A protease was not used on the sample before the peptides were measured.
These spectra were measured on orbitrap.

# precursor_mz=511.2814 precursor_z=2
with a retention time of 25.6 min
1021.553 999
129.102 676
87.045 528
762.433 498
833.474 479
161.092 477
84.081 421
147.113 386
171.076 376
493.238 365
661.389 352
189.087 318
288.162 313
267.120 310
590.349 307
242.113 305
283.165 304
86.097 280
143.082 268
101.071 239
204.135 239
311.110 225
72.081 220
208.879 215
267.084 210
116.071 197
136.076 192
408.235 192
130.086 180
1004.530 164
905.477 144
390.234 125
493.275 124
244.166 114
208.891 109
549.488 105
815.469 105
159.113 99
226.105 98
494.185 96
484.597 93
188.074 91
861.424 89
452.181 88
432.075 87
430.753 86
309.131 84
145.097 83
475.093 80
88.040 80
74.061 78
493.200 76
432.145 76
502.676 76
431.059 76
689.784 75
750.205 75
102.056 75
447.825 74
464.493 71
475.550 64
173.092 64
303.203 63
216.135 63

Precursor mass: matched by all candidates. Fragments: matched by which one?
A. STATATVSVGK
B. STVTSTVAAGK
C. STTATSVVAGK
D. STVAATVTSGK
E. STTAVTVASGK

Option: A; peptide: STATATVSVGK.

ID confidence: 99%
Annotation: 147.11 y(1), 204.14 y(2), 303.20 y(3), 390.23 y(4), 590.35 y(6), 661.39 y(7), 762.43 y(8), 833.47 y(9), 189.09 b(2), 129.10 y(1)-H2O, 130.09 y(1)-NH3, 815.47 y(9)-H2O, 408.24 y(9)-H2O^2, 171.08 b(2)-H2O, 242.11 b(3)-H2O, 161.09 a(2), 1021.55 precursor, 72.08 immonium V, 74.06 immonium T, 84.08 immonium K-NH3